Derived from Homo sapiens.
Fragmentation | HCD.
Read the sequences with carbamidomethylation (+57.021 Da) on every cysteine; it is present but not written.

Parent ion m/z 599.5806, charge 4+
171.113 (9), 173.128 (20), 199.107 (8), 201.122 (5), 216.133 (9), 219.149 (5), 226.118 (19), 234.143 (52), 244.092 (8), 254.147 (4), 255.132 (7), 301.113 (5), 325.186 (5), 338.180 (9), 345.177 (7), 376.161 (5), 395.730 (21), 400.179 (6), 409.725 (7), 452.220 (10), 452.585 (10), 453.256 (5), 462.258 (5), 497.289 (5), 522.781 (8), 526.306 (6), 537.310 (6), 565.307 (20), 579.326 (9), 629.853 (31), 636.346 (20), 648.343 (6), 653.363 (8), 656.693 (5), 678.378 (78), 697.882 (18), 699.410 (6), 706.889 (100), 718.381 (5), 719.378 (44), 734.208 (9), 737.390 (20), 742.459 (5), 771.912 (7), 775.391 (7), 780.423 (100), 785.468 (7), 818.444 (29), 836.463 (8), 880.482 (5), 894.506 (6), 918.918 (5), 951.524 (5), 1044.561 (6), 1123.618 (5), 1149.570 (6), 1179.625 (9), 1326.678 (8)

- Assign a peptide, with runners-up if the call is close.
  SLHNLATVFGPTLLRPSEVESK
Confidence in the match: 0.99
Also possible: none

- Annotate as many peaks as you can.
  171.113 → int. PT-28
173.128 → a2
199.107 → int. PT
201.122 → b2
216.133 → y2-18
234.143 → y2
338.180 → b3
345.177 → y3-18
409.725 → b8-18^2
452.220 → b4
452.585 → y12^3
462.258 → y4
522.781 → y9^2
537.310 → a5
565.307 → b5
579.326 → y10^2
629.853 → y11^2
636.346 → b6
678.378 → y12^2
697.882 → y13-18^2
706.889 → y13^2
719.378 → b7-18
737.390 → b7
771.912 → y14-17^2
775.391 → y7
780.423 → y14^2
818.444 → b8-18
836.463 → b8
880.482 → y16^2
894.506 → b17-17^2
1044.561 → y9

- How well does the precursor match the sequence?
  The calculated m/z is 599.5800, so the error is +1.1 ppm.